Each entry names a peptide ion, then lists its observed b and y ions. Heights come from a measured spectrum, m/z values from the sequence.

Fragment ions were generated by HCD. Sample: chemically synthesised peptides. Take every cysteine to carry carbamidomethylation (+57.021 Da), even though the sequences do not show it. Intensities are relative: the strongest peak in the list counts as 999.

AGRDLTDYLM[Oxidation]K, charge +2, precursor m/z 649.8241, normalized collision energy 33
129.066 10 b2
147.113 320 y1
285.167 50 b3
294.148 490 y2
365.180 60 b7(2+)
400.194 70 b4
407.232 100 y3
446.712 140 b8(2+)
503.254 50 b9(2+)
513.278 30 b5
570.296 160 y4
576.771 10 b10(2+)
614.326 50 b6
685.323 30 y5
729.353 999 b7
786.370 30 y6
892.416 659 b8
899.454 20 y7
1005.500 609 b9
1014.481 10 y8
1152.535 90 b10
1170.582 20 y9

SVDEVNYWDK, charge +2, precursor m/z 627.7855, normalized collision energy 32
147.113 60 y1
187.108 410 b2
262.140 140 y2
302.135 160 b3
431.177 90 b4
448.219 320 y3
611.282 200 y4
725.325 330 y5
807.352 50 b7
824.394 270 y6
953.436 200 y7
1068.463 999 y8

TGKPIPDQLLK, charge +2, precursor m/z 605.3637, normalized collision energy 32
147.113 90 y1
159.076 30 b2
260.197 70 y2
287.171 200 b3
373.281 30 y3
384.224 60 b4
419.227 40 b8(2+)
462.282 30 y8(2+)
475.769 10 b9(2+)
497.308 130 b5
501.340 130 y4
526.329 120 y9(2+)
554.840 10 y10(2+)
616.366 20 y5
709.388 30 b7
713.419 779 y6
826.503 70 y7
837.446 40 b8
923.556 999 y8
950.531 40 b9
1063.615 20 b10

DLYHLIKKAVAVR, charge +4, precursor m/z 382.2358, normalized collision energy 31
173.116 30 y3(2+)
175.119 260 y1
222.650 20 y4(2+)
229.118 100 b2
274.187 200 y2
295.540 20 y8(3+)
322.216 180 y6(2+)
345.224 779 y3
378.921 779 y10(3+)
386.264 240 y7(2+)
433.275 879 y11(3+)
442.806 140 y8(2+)
444.293 509 y4
470.970 70 y12(3+)
499.348 559 y9(2+)
515.330 999 y5
567.877 270 y10(2+)
643.425 350 y6
649.409 70 y11(2+)
771.520 110 y7
884.604 70 y8
997.688 20 y9

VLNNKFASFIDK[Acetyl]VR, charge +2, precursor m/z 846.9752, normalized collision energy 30
175.119 110 y1
213.160 140 b2
274.187 30 y2
327.203 80 b3
441.246 60 b4
444.293 190 y3
559.320 70 y4
569.341 60 b5
626.856 100 y10(2+)
672.404 100 y5
683.878 70 y11(2+)
716.409 160 b6
740.899 230 y12(2+)
787.446 80 b7
797.441 120 y13(2+)
819.472 160 y6
906.504 410 y7
977.541 709 y8
1124.610 999 y9
1134.631 20 b10
1249.658 60 b11
1252.705 140 y10
1366.748 70 y11
1480.791 50 y12

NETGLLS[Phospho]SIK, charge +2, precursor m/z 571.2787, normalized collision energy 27
147.113 330 y1
244.093 859 b2
260.197 140 y2
345.140 190 b3
347.229 70 y3
449.736 50 y8(2+)
514.227 140 y4
627.311 120 y5
628.330 60 b6
740.395 120 y6
797.417 639 y7
898.465 999 y8

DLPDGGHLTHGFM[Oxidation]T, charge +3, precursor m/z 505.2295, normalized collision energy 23
120.066 20 y1
229.118 150 b2
267.101 10 y2
537.245 30 y10(2+)
594.759 40 y11(2+)
643.285 999 y12(2+)

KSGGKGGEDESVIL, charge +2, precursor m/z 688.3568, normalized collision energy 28
132.102 20 y1
216.134 40 b2
245.186 390 y2
330.177 20 b4
408.696 30 b9(2+)
458.272 40 b5
473.217 60 b10(2+)
516.733 340 b11(2+)
566.267 999 b12(2+)
622.810 649 b13(2+)
701.358 40 b8
816.385 70 b9
945.427 100 b10
1032.459 110 b11
1131.528 500 b12
1244.612 30 b13
1247.611 40 y13

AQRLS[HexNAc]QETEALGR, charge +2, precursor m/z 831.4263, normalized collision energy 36
175.119 829 y1
200.103 350 b2
232.140 150 y2
356.204 529 b3
416.262 999 y4
646.352 200 y6
775.394 140 y7
1193.564 470 y9
1246.591 220 b9
1306.649 619 y10
1487.734 170 b12

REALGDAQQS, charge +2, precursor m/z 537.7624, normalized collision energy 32
106.050 40 y1
234.108 140 y2
321.664 60 b6(2+)
357.188 180 b3
421.212 20 b8(2+)
470.272 250 b4
485.241 50 b9(2+)
527.294 110 b5
642.321 999 b6
713.358 529 b7
841.416 659 b8
969.475 20 b9